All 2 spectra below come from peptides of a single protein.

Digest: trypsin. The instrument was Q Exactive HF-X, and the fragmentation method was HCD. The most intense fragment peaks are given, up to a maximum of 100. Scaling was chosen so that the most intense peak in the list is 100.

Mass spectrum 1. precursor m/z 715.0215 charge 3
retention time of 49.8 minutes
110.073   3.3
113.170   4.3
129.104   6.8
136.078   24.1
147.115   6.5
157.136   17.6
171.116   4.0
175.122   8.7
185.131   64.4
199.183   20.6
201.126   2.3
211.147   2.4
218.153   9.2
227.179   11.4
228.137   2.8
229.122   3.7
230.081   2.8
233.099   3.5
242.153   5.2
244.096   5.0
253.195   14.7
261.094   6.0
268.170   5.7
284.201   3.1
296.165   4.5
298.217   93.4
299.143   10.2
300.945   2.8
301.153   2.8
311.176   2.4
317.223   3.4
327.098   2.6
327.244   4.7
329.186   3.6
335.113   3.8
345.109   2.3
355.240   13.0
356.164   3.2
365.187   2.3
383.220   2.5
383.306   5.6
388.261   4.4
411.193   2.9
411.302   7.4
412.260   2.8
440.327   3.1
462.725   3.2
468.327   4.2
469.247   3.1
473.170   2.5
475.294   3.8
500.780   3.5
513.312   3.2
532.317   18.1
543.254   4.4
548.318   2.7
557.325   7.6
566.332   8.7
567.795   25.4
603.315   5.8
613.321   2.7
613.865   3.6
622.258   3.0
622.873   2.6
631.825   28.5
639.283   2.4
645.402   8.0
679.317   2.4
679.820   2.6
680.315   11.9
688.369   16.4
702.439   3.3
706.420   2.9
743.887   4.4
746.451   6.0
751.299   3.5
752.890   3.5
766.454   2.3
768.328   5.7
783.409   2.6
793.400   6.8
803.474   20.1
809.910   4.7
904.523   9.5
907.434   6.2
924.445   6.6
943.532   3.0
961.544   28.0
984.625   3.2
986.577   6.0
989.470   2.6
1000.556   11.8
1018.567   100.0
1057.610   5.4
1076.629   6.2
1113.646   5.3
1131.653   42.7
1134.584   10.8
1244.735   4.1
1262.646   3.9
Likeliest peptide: (-17.03)-QAIDNNEIGAPLMLHC(+57.02)AHR, 99%
Annotation:
| m/z | ion |
|---|---|
| 175.12 | y1+ |
| 383.22 | y3+ |
| 543.25 | y4+ |
| 680.32 | y5+ |
| 793.40 | y6+ |
| 924.45 | y7+ |
| 462.73 | y7++ |
| 1134.58 | y9+ |
| 567.80 | y9++ |
| 603.32 | y10++ |
| 1262.65 | y11+ |
| 631.83 | y11++ |
| 688.37 | y12++ |
| 752.89 | y13++ |
| 809.91 | y14++ |
| 296.17 | b3+ |
| 411.19 | b4+ |
| 639.28 | b6+ |
| 768.33 | b7+ |
| 743.89 | y13-H2O++ |
| 622.26 | b6-NH3+ |
| 751.30 | b7-NH3+ |
| 907.43 | b17-H2O++ |
| 268.17 | a3+ |
| 242.15 | int. IGA |
| 473.17 | int. DNNE |
| 110.07 | Imm-H |
Probably mixed in: ALIIGGTGTIGSAVAK (2+, m/z 714.94): y1+ 147.12, b2+ 185.13, y2+ 218.15, b3+ 298.22, y3+ 317.22, y4+ 388.26, b4+ 411.30, b5+ 468.33, y5+ 475.29, y6+ 532.32, y7+ 645.40, y8+ 746.45, y9+ 803.47, y10+ 904.52, y11+ 961.54, y12+ 1018.57, y13+ 1131.65, y14+ 1244.74

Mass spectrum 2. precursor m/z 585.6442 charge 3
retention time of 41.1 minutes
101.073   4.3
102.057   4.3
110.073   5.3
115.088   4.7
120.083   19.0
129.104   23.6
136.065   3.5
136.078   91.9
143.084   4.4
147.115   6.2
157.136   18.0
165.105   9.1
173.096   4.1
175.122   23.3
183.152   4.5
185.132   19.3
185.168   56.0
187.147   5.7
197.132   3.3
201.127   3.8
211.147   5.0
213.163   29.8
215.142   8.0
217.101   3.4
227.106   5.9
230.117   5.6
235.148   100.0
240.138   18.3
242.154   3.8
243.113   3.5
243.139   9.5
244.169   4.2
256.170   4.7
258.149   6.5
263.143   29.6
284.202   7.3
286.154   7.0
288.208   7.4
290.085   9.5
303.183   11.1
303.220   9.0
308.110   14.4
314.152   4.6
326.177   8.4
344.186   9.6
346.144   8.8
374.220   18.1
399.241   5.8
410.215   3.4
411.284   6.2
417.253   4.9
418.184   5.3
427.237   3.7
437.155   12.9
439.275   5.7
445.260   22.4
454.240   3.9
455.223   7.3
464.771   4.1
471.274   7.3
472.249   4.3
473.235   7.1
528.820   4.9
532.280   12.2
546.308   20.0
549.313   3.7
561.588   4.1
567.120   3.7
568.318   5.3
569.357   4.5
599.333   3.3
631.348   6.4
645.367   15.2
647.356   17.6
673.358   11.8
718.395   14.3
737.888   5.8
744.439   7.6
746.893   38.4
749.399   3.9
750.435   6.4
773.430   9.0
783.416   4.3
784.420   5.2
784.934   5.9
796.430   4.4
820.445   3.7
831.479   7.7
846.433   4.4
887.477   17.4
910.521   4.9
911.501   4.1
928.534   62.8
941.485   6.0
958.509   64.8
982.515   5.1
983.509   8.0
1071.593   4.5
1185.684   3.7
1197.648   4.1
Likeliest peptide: YVFC(+57.02)EKPLATTAAGAR, 99%
Annotation:
| m/z | ion |
|---|---|
| 175.12 | y1+ |
| 303.18 | y3+ |
| 374.22 | y4+ |
| 445.26 | y5+ |
| 546.31 | y6+ |
| 647.36 | y7+ |
| 718.40 | y8+ |
| 831.48 | y9+ |
| 928.53 | y10+ |
| 464.77 | y10++ |
| 528.82 | y11++ |
| 1185.68 | y12+ |
| 673.36 | y13++ |
| 746.89 | y14++ |
| 796.43 | y15++ |
| 263.14 | b2+ |
| 410.22 | b3+ |
| 286.15 | y3-NH3+ |
| 910.52 | y10-H2O+ |
| 911.50 | y10-NH3+ |
| 737.89 | y14-H2O++ |
| 235.15 | a2+ |
| 115.09 | int. AA-CO |
| 143.08 | int. AA |
| 157.14 | int. LA-CO |
| 173.10 | int. AT |
| 183.15 | int. PL-CO |
| 185.13 | int. LA |
| 211.15 | int. PL |
| 240.14 | int. EK-H2O |
| 258.15 | int. EK |
| 290.09 | int. C(+57.02)E |
| 308.11 | int. FC(+57.02) |
| 418.18 | int. C(+57.02)EK |
| 437.16 | int. FC(+57.02)E |
| 102.06 | Imm-E |
| 120.08 | Imm-F |
| 136.08 | Imm-Y |
Probably mixed in: VIANQIDEIR (2+, m/z 585.84): b2+ 213.16, b3+ 284.20, y2+ 288.21, y3+ 417.25, y4+ 532.28, y5+ 645.37, y6+ 773.43, y7+ 887.48, y8+ 958.51, y9+ 1071.59

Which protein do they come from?
Inositol 2-dehydrogenase/D-chiro-inositol 3-dehydrogenase (iolG, A0A2X0QQ73, Brochothrix thermosphacta).

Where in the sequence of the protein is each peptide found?
YVFCEKPLATTAAGAR (92-107), QAIDNNEIGAPLMLHCAHR (138-156).

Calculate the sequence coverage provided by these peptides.
In residues: 35 of 337, or 10%.